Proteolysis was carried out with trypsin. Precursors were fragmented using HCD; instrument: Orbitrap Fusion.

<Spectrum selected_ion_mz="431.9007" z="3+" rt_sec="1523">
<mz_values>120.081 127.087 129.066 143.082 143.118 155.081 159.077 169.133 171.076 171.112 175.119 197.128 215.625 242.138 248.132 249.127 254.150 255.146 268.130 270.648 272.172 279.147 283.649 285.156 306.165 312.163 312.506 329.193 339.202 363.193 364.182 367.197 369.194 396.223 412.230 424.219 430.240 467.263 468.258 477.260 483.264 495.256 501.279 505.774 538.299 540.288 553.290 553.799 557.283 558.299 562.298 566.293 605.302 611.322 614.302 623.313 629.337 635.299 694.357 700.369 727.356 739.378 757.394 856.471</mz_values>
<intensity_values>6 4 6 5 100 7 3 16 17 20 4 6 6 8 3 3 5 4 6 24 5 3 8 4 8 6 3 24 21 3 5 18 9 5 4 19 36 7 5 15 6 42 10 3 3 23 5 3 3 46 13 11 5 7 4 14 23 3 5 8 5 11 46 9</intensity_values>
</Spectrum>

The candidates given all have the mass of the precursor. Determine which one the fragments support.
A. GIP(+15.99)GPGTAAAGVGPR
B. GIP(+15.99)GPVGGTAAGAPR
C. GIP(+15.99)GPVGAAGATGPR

Choice C (GIP(+15.99)GPVGAAGATGPR). In terms of matched b and y ions, the counts are 9 for A, 9 for B and 15 for C.

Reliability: probable
Annotation: {"int GP-CO": 127.087, "int GA": 129.066, "int AA": 143.082, "a2": 143.118, "int GP": 155.081, "int TG": 159.077, "int PV-CO": 169.133, "int P(+15.99)G": 171.076, "b2": 171.112, "y1": 175.119, "int PV": 197.128, "y4++": 215.625, "y5-H2O++": 242.138, "int GPV": 254.150, "y2-NH3": 255.146, "int P(+15.99)GP": 268.130, "y6-H2O++": 270.648, "y2": 272.172, "y7-H2O++": 306.165, "y3-NH3": 312.163, "y3": 329.193, "int P(+15.99)GPV": 367.197, "int PVGAA": 396.223, "y4-H2O": 412.230, "int P(+15.99)GPVG": 424.219, "y4": 430.240, "y11-H2O++": 468.258, "y11++": 477.260, "y5-H2O": 483.264, "int P(+15.99)GPVGA": 495.256, "y5": 501.279, "y12++": 505.774, "y6-H2O": 540.288, "y13-H2O++": 553.290, "y6": 558.299, "y13++": 562.298, "y7-H2O": 611.322, "y7": 629.337, "y8": 700.369, "y9-H2O": 739.378, "y9": 757.394, "y10": 856.471}